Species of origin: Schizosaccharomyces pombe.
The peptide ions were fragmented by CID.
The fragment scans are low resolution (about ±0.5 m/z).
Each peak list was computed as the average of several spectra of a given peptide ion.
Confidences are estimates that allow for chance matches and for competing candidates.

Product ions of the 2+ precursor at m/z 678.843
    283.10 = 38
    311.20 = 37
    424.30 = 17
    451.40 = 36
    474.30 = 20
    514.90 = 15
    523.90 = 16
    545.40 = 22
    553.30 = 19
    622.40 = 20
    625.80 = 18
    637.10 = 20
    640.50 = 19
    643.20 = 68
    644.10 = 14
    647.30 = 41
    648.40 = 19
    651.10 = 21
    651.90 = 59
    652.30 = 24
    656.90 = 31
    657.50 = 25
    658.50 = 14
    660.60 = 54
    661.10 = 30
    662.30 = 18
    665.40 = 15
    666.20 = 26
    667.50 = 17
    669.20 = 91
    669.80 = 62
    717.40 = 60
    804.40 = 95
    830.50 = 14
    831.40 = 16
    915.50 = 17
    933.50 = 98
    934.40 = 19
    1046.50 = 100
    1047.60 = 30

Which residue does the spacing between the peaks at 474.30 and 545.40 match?
The interval measures 71.10 and matches alanine (A), residue mass 71.04.

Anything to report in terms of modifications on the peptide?
Negative.

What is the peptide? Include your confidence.
YFIESGDASVLR
Reliability: 99%

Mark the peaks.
[(283.10, "a2+"), (311.20, "b2+"), (424.30, "b3+"), (474.30, "y4+"), (514.90, "y10-H2O++"), (523.90, "y10++"), (545.40, "y5+"), (553.30, "b4+"), (622.40, "b5-H2O+"), (669.80, "precursor-H2O++"), (717.40, "y7+"), (804.40, "y8+"), (915.50, "y9-H2O+"), (933.50, "y9+"), (934.40, "y9+ 13C"), (1046.50, "y10+"), (1047.60, "y10+ 13C")]